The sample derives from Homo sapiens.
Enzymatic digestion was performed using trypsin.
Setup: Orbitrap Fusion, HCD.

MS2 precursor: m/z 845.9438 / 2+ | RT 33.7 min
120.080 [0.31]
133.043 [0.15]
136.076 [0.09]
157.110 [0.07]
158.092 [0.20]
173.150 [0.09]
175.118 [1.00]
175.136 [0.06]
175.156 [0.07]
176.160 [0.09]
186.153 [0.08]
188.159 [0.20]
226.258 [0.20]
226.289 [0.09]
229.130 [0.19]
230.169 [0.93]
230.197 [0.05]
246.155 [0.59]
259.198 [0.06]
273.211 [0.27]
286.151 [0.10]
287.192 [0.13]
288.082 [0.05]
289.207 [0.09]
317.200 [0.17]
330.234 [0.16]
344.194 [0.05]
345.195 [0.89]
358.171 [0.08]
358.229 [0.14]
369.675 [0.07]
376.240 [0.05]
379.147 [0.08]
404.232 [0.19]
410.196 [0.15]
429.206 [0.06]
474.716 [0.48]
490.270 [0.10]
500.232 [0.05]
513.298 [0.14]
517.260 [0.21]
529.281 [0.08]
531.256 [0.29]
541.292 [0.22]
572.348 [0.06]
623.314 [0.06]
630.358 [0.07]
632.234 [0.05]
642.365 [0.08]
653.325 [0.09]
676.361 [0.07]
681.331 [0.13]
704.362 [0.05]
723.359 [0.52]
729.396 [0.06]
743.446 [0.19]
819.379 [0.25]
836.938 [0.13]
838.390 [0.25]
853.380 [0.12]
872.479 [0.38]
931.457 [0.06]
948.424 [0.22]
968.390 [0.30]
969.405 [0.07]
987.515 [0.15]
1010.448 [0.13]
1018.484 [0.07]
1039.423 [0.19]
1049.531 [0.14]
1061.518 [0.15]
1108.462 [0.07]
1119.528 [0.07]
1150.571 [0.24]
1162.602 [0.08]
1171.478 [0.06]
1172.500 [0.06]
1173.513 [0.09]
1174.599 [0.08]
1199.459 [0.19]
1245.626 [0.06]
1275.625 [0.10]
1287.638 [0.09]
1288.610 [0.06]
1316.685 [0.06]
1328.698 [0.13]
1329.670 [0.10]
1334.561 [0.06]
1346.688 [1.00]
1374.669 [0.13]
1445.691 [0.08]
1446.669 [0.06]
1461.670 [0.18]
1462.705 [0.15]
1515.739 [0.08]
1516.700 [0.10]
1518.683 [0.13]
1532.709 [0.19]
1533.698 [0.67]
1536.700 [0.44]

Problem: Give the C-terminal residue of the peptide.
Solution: Arginine (R).

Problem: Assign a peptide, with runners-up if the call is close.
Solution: (+229.16)-DPSLSDSSTVGLQR
Certainty: 99%

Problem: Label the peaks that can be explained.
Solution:
  158.092 y1-NH3
  175.118 y1
  230.169 whole tag
  286.151 y2-NH3
  317.200 a1
  345.195 b1
  500.232 internal-PSLSD
  529.281 b3
  572.348 y5
  642.365 b4
  729.396 b5
  836.938 precursor-H2O++
  931.457 b7
  1018.484 b8
  1049.531 y10
  1119.528 b9
  1162.602 y11
  1275.625 b11
  1329.670 y13-NH3
  1346.688 y13

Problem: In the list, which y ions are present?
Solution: y1, y5, y10, y11 and y13.